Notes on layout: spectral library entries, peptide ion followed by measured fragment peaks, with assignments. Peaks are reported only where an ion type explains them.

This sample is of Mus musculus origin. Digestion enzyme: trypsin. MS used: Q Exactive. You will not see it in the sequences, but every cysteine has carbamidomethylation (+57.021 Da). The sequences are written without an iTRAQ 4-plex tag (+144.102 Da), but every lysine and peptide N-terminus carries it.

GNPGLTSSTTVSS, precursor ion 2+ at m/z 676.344
145.109	437	tag ion
175.071	169	y2-H2O
193.082	263	y2
316.173	463	b2
470.248	750	b4
555.338	334	a5
583.333	999	b5
666.371	339	b6-H2O
684.380	258	b6
753.400	286	b7-H2O
771.412	211	b7
840.432	206	b8-H2O
941.482	146	b9-H2O
1042.527	244	b10-H2O
Match confidence: almost certain, 99%

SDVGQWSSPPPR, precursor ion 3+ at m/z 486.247
145.108	443	tag ion
159.092	999	immonium W
175.119	601	y1
232.141	206	b1
233.642	184	y4++
347.168	461	b2
352.198	179	y3-NH3
369.224	351	y3
446.237	299	b3
466.277	710	y4
477.746	260	y8++
503.258	318	b4
553.310	459	y5
631.317	581	b5
640.341	357	y6
Match confidence: almost certain, 99%

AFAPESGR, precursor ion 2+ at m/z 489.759
120.081	209	immonium F
145.108	640	tag ion
158.092	274	y1-NH3
175.119	474	y1
188.151	371	a1
199.108	117	internal PE-CO
216.146	530	b1
227.103	268	internal PE
232.140	100	y2
302.146	189	y3-NH3
314.135	155	internal PES
319.172	645	y3
335.220	115	a2
363.215	393	b2
406.257	133	a3
434.252	615	b3
528.241	408	y5-NH3
545.268	999	y5
599.278	112	y6-NH3
616.305	529	y6
660.348	100	b5
763.374	963	y7
Match confidence: almost certain, 99%

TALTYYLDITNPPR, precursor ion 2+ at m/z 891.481
136.076	344	immonium Y
145.108	449	tag ion
175.119	465	y1
218.161	347	a1
246.157	447	b1
317.194	631	b2
352.197	798	y3-NH3
369.224	569	y3
402.282	478	a3
430.279	550	b3
513.315	534	b4-H2O
697.399	999	y6
925.508	258	y8
1088.571	396	y9
1251.631	281	y10
1352.676	316	y11
Match confidence: almost certain, 99%

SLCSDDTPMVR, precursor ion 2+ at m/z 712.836
133.043	76	immonium C(cam)
145.109	348	tag ion
158.092	91	y1-NH3
175.119	656	y1
204.145	277	a1
229.100	150	internal PM
232.141	564	b1
257.160	153	y2-NH3
317.230	90	a2
328.168	105	internal PMV
345.225	203	b2
477.259	122	a3
485.254	299	y4-NH3
502.280	318	y4
505.257	127	b3
603.329	999	y5
707.314	180	b5
718.356	365	y6
822.341	310	b6
833.384	85	y7
905.380	113	b7-H2O
920.415	229	y8
923.391	158	b7
1080.445	261	y9
1193.525	229	y10
Match confidence: almost certain, 99%

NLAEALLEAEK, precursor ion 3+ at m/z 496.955
102.055	264	immonium E
145.108	821	tag ion
291.215	999	y1
372.235	235	b2
402.247	219	y2-H2O
420.258	298	y2
443.273	254	b3
491.295	559	y3
572.316	524	b4
602.326	235	y4-H2O
620.337	303	y4
643.353	951	b5
756.435	314	b6
Match confidence: almost certain, 99%